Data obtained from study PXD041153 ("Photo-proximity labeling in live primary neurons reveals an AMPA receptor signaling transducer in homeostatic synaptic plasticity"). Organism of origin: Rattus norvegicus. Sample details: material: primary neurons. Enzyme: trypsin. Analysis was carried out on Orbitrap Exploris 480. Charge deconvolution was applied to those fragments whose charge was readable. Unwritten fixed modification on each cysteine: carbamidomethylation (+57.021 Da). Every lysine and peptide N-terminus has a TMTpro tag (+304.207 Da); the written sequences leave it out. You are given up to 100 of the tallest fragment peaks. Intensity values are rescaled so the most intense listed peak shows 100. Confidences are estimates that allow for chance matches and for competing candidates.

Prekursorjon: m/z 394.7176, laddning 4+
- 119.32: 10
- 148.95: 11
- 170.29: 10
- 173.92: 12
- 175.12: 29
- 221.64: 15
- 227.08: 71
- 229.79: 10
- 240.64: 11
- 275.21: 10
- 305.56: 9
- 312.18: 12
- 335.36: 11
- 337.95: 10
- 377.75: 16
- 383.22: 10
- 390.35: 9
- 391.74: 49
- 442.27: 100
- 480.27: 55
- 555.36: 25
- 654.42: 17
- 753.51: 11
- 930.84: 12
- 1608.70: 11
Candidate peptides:
1) HIVQPGCPAHR, high, 99%
Formula: C62[13C]7H111N21[15N]2O17S
Monoisotopic mass: 1574.8425 Da
Explained intensity: 59%
Bonds covered: 8 of 10
Neutral mass: 1574.841 Da
Residues the ladder does not order: P5-C7
What each peak is: y1 +R = 175.12; y2 +H = 312.18; y3 +A = 383.22; y4 +P = 480.27; y4^2+ = 240.64; b1 +H = 442.27; b1^2+ = 221.64; b2 +I = 555.36; b3 +V = 654.42; b4^2+ +Q = 391.74